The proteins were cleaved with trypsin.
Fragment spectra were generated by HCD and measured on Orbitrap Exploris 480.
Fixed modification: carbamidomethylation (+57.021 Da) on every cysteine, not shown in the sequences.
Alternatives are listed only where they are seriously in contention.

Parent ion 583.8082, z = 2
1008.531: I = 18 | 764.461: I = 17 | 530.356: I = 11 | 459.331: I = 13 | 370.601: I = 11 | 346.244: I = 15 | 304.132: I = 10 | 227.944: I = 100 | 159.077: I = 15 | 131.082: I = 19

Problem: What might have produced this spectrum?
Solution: SADEAYAIAKK
ID confidence: very high, 99%

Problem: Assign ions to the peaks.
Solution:
a2	131.08
b2	159.08
y3	346.24
y4	459.33
y5	530.36
y7	764.46
y9	1008.53

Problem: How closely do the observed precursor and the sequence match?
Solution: The expected m/z is 583.8062, making the error +3.4 ppm.